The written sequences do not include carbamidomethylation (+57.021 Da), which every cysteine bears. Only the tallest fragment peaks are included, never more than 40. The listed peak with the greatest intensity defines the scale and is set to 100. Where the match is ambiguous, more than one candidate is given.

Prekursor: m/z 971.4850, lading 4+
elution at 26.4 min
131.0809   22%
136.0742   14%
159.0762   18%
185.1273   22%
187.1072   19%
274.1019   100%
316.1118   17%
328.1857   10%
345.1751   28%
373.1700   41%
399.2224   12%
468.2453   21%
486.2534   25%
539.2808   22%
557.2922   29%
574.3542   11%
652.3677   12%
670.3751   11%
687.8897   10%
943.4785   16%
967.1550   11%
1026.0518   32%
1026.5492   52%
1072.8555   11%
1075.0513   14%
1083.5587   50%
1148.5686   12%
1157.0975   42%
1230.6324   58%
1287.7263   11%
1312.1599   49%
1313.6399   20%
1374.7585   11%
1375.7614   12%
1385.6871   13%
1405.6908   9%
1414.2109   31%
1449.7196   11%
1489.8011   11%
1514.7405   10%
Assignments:
574.3542: y6
1287.7263: y12
1374.7585: y13
687.8897: y13^2+
1489.8011: y14
1026.0518: y19^2+
1083.5587: y20^2+
1157.0975: y21^2+
1230.6324: y22^2+
1312.1599: y23^2+
1385.6871: y24^2+
1414.2109: y25^2+
1449.7196: y26^2+
159.0762: b2
274.1019: b3
373.1700: b4
486.2534: b5
557.2922: b6
670.3751: b7
1075.0513: y20-NH3^2+
1148.5686: y21-NH3^2+
468.2453: b5-H2O
539.2808: b6-H2O
652.3677: b7-H2O
131.0809: a2
345.1751: a4
185.1273: internal LA
316.1118: internal ADE
328.1857: internal DVL
399.2224: internal ADVL
136.0742: immonium Y
1026.5492: y19^2+ iso1
1375.7614: y13 iso1
Sequences that fit: {"SADVLALADEAGFYFFN[+0.9840]GNYKVDSPKNFNIAGTVVK": "good, 90%", "SADVLALADEAGFYFFNGN[+0.9840]YKVDSPKNFNIAGTVVK": "speculative, 10%"}
Localization is not certain.
Elemental formula: C179H264N42O55
Calculated mass: 3881.9152 Da
Intensity explained: 90%
Taxon: Mus musculus
Precursor neutral mass: 3881.911 Da
Order taken from the database: S1-A2, A8-E10, G18-V22, P25-I30, A31-K36

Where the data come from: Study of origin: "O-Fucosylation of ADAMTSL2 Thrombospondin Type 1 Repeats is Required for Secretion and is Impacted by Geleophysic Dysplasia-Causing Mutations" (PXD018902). Sample from Mus musculus. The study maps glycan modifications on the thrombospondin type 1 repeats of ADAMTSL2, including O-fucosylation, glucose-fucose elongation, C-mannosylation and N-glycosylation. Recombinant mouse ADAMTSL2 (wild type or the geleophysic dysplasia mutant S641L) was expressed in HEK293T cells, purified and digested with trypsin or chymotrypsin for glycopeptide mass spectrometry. Ni-NTA-purified ADAMTSL2-Myc-6xHis denatured in urea, reduced with TCEP, alkylated with iodoacetamide, digested with trypsin or chymotrypsin, ZipTip desalted; nano-LC C18 30 min gradient, Q Exactive positive mode, top-10 HCD data-dependent MS/MS. Sample details: strain: HEK293T (expression host); material: purified recombinant ADAMTSL2-Myc-6xHis protein. The peptides come from proteins digested with trypsin. These are HCD spectra acquired on Q Exactive.